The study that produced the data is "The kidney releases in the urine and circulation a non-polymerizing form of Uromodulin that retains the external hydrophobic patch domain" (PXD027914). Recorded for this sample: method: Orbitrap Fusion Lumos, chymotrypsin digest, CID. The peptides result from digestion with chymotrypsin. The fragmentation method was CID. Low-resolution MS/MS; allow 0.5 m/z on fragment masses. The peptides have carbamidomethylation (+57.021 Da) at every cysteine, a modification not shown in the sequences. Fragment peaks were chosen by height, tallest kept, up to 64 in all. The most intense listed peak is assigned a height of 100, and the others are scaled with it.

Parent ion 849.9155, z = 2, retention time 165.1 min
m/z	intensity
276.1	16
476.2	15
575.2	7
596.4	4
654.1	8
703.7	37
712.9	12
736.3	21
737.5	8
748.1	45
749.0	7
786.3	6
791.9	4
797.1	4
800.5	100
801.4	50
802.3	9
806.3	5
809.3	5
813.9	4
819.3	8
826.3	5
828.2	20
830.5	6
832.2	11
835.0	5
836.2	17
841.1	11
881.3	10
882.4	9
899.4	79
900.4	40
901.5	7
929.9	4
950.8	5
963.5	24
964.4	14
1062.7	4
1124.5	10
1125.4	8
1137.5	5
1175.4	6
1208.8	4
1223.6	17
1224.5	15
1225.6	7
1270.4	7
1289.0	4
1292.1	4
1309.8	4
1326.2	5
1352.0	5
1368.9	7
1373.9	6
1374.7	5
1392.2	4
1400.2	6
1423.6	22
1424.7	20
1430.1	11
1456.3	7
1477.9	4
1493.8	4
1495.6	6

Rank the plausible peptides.
CLISDFYPGAVTVAW, near certain, 99%

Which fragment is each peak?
[(276.1, "y2"), (476.2, "y4"), (575.2, "y5"), (736.3, "b6"), (737.5, "b6 isotope"), (800.5, "y8"), (801.4, "y8 isotope"), (841.1, "precursor-H2O++"), (881.3, "b7-H2O"), (899.4, "b7"), (900.4, "b7 isotope"), (963.5, "y9"), (964.4, "y9 isotope"), (1124.5, "b10"), (1125.4, "b10 isotope"), (1223.6, "b11"), (1224.5, "b11 isotope"), (1423.6, "b13"), (1424.7, "b13 isotope")]

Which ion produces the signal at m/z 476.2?
What appears at m/z 476.2 is y4, namely the last 4 residues (TVAW), charge 1+.

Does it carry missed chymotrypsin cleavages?
The count is 2, after L2 and F6.

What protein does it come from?
Immunoglobulin lambda-1 light chain (P0DOX8), residues 138 to 152 (not unique: other genes encoding it, 4).

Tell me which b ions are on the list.
b6, b7, b10, b11 and b13.